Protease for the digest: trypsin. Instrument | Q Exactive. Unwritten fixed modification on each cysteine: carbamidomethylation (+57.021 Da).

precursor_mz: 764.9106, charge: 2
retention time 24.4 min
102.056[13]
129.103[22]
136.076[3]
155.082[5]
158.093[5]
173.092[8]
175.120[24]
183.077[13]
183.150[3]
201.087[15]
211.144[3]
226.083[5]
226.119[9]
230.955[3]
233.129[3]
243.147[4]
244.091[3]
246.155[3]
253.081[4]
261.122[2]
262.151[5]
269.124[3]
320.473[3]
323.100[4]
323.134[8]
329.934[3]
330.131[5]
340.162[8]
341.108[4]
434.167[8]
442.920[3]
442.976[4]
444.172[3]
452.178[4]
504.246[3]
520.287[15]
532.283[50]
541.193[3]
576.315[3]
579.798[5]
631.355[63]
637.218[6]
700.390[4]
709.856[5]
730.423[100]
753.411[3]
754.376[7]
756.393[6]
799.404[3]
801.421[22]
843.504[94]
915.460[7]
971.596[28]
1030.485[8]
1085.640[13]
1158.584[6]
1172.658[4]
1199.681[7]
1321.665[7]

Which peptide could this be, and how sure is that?
EAENNKLVVGTQAR
ID confidence: 99%
Other contenders: nothing close

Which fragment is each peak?
175.12 is y1; 246.16 is y2; 532.28 is y5; 631.36 is y6; 730.42 is y7; 843.50 is y8; 971.60 is y9; 1085.64 is y10; 1199.68 is y11; 700.39 is y13²⁺; 201.09 is b2; 330.13 is b3; 444.17 is b4; 799.40 is b7; 158.09 is y1-NH3; 183.08 is b2-H2O; 541.19 is b5-NH3; 102.06 is a1; 173.09 is a2; 756.39 is precursor-NH3²⁺; 226.08 is internal EN-H2O; 243.15 is internal NK; 244.09 is internal EN

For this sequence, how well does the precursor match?
We calculate m/z 764.9075, so the error is +4.0 ppm.

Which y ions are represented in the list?
y1, y2, y5, y6, y7, y8, y9, y10, y11 and y13.

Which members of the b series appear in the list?
b2, b3, b4 and b7.

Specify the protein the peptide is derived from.
Urocanate hydratase (hutU, A0A0B7GRK8, Treponema phagedenis), residues 492 to 505.